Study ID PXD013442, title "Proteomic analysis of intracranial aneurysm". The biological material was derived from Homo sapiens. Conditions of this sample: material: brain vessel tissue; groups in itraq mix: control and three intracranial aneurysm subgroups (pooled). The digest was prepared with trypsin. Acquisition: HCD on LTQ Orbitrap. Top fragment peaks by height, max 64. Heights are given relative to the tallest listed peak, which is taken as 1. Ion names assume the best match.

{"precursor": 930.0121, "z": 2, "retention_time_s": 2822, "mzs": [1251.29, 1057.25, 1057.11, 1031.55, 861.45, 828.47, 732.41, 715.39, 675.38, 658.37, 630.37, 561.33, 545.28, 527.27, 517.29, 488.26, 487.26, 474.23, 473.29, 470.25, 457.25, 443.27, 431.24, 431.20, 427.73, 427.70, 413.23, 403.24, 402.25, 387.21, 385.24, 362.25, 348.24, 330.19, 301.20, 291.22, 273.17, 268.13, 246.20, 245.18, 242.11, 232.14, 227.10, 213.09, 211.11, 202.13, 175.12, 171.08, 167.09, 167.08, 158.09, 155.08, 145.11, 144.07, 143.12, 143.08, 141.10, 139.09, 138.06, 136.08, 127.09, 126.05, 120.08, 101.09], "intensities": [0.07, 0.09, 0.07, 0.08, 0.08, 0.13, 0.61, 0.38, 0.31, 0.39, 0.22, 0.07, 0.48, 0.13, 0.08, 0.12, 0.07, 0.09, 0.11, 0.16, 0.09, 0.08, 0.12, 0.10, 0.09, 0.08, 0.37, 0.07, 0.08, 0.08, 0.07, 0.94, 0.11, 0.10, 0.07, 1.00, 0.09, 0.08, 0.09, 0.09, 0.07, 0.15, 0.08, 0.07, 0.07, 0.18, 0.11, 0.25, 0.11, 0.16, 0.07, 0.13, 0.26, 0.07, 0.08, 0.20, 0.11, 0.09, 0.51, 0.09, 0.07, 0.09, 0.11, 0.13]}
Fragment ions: y1 +K(itraq4) 291.22 | y2 +A 362.25 | y5 +PSE 675.38 | y6 +G 732.41 | y7 +E 861.45 | y9 +AV 1031.55 | b1 +(itraq4)-G 202.13 | b2 +A 273.17 | b3 +G 330.19 | b4 +T 431.24 | b5 +G 488.26 | b6 +G 545.28 | b7 +L 658.37 | b8 +G 715.39 | b9 +L 828.47 | y3-H2O 473.29 | b4-H2O 413.23 | b5-H2O 470.25 | b6-H2O 527.27 | a2 245.18 | a4 403.24 | a6 517.29 | a7 630.37 | GP-CO internal 127.09 | GP internal 155.08 | GPS internal 242.11
Top hit: (itraq4)-GAGTGGLGLAVEGPSEAK(itraq4)
Posterior probability: 0.99
Could also be: none
Calculated monoisotopic mass: 1858.0040 Da
Precursor mass error: +3.0 ppm
Species: Homo sapiens
Neutral mass: 1858.010 Da